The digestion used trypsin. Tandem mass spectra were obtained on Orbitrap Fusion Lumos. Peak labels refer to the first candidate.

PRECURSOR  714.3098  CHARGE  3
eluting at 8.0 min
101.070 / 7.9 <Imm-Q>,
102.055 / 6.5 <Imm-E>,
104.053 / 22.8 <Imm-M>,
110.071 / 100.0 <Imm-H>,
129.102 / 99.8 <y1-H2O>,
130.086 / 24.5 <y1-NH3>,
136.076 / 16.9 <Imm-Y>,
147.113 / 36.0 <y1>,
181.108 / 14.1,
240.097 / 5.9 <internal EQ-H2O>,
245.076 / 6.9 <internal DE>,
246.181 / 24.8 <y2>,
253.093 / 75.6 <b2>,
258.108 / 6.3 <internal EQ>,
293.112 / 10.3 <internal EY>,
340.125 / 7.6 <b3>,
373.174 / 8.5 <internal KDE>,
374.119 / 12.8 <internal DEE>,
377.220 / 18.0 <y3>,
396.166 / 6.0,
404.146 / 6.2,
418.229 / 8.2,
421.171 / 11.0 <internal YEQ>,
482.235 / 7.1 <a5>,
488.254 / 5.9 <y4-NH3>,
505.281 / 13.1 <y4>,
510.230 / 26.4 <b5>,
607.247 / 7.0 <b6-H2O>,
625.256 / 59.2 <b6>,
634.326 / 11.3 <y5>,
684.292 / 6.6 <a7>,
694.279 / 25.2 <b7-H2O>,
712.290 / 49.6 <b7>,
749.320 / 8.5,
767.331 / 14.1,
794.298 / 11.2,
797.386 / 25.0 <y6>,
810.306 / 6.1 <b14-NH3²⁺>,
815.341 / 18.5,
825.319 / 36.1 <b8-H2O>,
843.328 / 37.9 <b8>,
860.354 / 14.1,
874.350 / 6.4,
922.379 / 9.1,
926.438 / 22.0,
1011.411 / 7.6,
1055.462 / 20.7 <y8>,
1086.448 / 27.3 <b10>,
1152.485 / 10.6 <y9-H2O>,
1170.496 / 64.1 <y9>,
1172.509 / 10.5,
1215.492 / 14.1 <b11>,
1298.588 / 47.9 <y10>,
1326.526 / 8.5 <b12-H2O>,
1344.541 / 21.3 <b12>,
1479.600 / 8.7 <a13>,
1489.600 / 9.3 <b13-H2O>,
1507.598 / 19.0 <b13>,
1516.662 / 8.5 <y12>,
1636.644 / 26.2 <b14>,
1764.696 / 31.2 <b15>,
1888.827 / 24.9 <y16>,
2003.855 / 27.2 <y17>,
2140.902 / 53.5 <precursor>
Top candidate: HDSGLDSMKDEEYEQMVK 0.99
Chemical formula: C88H137N23O35S2
Calculated mass: 2139.9089 Da
Mass error: -0.6 ppm
Bonds covered: 16 of 17
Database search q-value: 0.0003
Observed mass: 2139.908 Da
Order not fixed by the main ion series: G4-L5